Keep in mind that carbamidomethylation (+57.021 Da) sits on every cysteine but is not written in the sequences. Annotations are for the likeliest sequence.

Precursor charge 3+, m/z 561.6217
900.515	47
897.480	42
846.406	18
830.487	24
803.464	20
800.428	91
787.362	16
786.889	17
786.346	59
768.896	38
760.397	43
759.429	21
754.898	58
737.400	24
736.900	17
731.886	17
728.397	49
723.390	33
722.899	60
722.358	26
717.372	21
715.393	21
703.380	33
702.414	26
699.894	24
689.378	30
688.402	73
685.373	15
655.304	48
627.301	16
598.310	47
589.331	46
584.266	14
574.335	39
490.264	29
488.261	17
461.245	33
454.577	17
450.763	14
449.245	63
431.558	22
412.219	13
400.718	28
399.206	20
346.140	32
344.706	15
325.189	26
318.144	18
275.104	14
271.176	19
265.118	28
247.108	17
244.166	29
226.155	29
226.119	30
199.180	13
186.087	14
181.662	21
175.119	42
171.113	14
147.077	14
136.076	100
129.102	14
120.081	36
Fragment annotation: 147.077 (y2), 715.393 (y7), 731.886 (y13^2), 488.261 (y13^3), 760.397 (y14^2), 722.358 (b6), 598.310 (b10^2), 768.896 (b13^2), 728.397 (y14-CH4SO^2), 120.081 (F immonium), 136.076 (Y immonium)
Assignment: YGFRPTVM[Oxidation]ARPPFAG (strong, 90%)
Modified residues: oxidation on M8; Molecular formula: C78H115N21O19S; Calculated mass: 1681.8399 Da; Precursor error: +2.0 ppm; Matched intensity: 21%; Bonds covered: 6 of 14; Precursor neutral mass: 1681.843 Da
Likely also present: M[Oxidation]LWHAMPPELNTAR (3+), giving 175.119 (y1), 461.245 (y4), 574.335 (y5), 584.266 (b4), 655.304 (b5), 703.380 (y6), 786.346 (b6), 800.428 (y7), 897.480 (y8)

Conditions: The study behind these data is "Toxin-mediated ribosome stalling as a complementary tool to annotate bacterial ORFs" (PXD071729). The sample analysed here came from Mycobacterium tuberculosis H37Rv. Digestion was done with trypsin. Measured on Orbitrap Eclipse.